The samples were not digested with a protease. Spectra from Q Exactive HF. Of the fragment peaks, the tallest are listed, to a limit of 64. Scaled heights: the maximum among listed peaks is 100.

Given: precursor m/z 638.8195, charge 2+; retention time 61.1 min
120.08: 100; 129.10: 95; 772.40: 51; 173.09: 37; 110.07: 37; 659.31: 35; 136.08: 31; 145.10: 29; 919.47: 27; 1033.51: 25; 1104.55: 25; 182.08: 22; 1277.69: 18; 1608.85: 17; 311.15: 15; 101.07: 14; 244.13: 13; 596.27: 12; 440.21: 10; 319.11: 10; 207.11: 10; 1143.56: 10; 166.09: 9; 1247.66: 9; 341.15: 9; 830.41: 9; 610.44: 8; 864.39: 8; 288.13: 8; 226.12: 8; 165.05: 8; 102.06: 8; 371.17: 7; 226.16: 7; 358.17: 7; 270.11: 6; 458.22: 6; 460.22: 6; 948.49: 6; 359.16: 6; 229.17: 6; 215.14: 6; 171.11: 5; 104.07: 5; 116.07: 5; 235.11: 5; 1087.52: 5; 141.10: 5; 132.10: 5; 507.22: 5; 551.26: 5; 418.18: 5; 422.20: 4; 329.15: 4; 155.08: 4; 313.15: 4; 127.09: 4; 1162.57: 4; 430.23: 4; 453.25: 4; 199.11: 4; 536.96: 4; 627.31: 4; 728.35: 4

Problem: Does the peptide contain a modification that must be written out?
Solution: Modifications to report: none.

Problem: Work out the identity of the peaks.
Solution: 120.08 F immonium | 136.08 Y immonium | 145.10 a2 | 155.08 b2-H2O | 173.09 b2 | 182.08 y1 | 207.11 int SF-CO | 226.12 b3-H2O | 235.11 int SF | 244.13 b3 | 329.15 y2 | 341.15 b4-NH3 | 358.17 b4 | 659.31 y5 | 772.40 y6 | 919.47 y7 | 948.49 b9 | 1033.51 y8 | 1087.52 y9-NH3 | 1104.55 y9

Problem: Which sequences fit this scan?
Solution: TAANFLSRSFY (confidence 99%)

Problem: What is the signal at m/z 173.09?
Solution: m/z 173.09 is labelled b2, which refers to the first 2 residues (TA), charge 1+.